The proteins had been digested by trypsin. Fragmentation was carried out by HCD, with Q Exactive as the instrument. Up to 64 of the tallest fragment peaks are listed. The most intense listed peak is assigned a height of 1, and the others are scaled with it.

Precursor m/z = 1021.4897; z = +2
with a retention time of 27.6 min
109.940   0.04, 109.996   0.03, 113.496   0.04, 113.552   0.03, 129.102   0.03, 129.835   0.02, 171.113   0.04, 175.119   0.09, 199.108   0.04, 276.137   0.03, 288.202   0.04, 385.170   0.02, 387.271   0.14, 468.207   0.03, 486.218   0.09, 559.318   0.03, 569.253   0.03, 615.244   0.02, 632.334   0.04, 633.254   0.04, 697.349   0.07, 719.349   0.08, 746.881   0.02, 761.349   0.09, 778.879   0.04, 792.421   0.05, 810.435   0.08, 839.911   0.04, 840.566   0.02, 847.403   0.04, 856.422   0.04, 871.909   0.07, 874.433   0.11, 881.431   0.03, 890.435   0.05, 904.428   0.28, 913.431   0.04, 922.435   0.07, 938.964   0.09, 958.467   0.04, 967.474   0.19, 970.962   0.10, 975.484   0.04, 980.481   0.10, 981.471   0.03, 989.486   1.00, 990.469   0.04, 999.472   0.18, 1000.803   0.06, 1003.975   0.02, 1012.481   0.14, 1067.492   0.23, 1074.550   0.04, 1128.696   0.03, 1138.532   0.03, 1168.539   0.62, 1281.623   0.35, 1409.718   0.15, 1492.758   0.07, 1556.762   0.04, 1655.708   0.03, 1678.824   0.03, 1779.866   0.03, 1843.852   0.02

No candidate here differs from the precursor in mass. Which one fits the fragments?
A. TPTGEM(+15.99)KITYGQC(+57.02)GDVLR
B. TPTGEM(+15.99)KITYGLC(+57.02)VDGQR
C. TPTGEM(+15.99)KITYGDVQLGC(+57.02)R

A, i.e. TPTGEM(+15.99)KITYGQC(+57.02)GDVLR.

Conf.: 99%
Fragment ions: 989.486 is p-CH4SO^2 | 1168.539 is y10 | 1281.623 is y11 | 904.428 is y8 | 1067.492 is y9 | 1409.718 is y12 | 1012.481 is p-H2O^2 | 387.271 is y3 | 874.433 is b8 | 970.962 is y17^2 | 175.119 is y1 | 486.218 is b5 | 761.349 is b7 | 938.964 is y17-CH4SO^2 | 810.435 is b8-CH4SO | 719.349 is y6 | 1492.758 is y13-CH4SO | 697.349 is b7-CH4SO | 922.435 is y16^2 | 871.909 is y15^2 | 890.435 is y16-CH4SO^2 | 171.113 is a2 | 839.911 is y15-CH4SO^2 | 1556.762 is y13 | 856.422 is b8-H2O | 1074.550 is b10-CH4SO | 199.108 is b2 | 633.254 is b6 | 847.403 is y7 | 778.879 is y13^2 | 975.484 is b9 | 913.431 is y16-H2O^2 | 288.202 is y2 | 468.207 is b5-H2O | 569.253 is b6-CH4SO | 1138.532 is b10 | 1678.824 is y15-CH4SO | 276.137 is M(+15.99)K internal | 1779.866 is y16-CH4SO | 559.318 is y5 | 1655.708 is b15 | 1843.852 is y16 | 746.881 is y13-CH4SO^2 | 615.244 is b6-H2O | 385.170 is PTGE internal